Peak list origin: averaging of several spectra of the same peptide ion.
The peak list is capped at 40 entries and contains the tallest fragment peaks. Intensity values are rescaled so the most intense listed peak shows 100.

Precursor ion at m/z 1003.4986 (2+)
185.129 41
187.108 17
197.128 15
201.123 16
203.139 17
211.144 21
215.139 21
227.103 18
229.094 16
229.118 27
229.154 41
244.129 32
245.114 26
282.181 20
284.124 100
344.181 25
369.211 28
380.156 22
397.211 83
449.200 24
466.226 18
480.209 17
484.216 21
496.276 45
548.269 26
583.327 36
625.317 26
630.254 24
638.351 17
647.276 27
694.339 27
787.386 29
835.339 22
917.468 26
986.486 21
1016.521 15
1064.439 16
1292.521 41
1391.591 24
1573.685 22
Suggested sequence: GGNPASYGMLDNDVLSVIAL
Chance of being right: 0.90
Mods: none
Calculated monoisotopic mass: 2004.9826 Da
Intensity explained: 25%
Bond coverage: 7 of 19
Taxon: Escherichia coli
Stretches of unproven order: G1-N3, P4-S6, G8-M9, L10-D13, L15-I18, A19-L20
Annotation: 185.129: y2-H2O, 1292.521: b13, 647.276: b7, 630.254: b7-NH3, 1391.591: b14, 1573.685: b16-H2O, 835.339: b9, 380.156: b5-NH3, 484.216: b6, 203.139: y2, 229.094: b3

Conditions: The analysed material came from Escherichia coli. These are HCD spectra.